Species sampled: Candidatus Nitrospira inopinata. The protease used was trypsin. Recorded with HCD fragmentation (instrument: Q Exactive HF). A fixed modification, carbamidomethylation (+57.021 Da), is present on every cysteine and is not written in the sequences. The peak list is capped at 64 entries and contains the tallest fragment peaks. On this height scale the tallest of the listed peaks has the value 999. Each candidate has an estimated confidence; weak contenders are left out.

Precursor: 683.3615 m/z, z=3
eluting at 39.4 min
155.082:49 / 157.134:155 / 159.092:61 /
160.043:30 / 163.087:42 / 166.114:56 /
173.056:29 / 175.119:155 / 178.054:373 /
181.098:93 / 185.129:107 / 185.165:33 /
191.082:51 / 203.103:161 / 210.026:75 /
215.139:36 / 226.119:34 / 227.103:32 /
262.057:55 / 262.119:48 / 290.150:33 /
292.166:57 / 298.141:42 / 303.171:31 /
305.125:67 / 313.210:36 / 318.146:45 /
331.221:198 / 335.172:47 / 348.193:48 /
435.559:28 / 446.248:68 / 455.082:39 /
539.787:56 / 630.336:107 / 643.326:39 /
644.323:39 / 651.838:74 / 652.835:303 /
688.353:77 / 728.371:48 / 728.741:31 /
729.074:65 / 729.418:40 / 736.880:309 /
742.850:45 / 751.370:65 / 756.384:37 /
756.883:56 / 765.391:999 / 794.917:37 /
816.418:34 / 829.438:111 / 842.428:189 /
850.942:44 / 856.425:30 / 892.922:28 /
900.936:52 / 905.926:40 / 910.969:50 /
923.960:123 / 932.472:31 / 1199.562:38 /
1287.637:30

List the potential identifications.
1) ALYK[Carbamyl]GPAPEAYVALDDRR 90%

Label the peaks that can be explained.
internal-GP (155.08), a2 (157.13), y2²⁺ (166.11), y1 (175.12), b2 (185.13), internal-GPA (226.12), internal-PE (227.10), internal-APE (298.14), y2-H2O (313.21), y2 (331.22), internal-YK[Carbamyl] (335.17), b3 (348.19), y3 (446.25), y9²⁺ (539.79), y11-NH3²⁺ (644.32), y11²⁺ (652.84), y12²⁺ (688.35), y6-NH3 (728.37), y13²⁺ (736.88), y14-H2O²⁺ (756.38), y14-NH3²⁺ (756.88), y14²⁺ (765.39), y15-NH3²⁺ (842.43), y15²⁺ (850.94), y16-NH3²⁺ (923.96), y16²⁺ (932.47), y11-NH3 (1287.64)

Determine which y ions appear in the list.
y1, y2, y3, y9, y11, y12, y13, y14, y15 and y16.

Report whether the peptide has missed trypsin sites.
1 left uncut: after R17.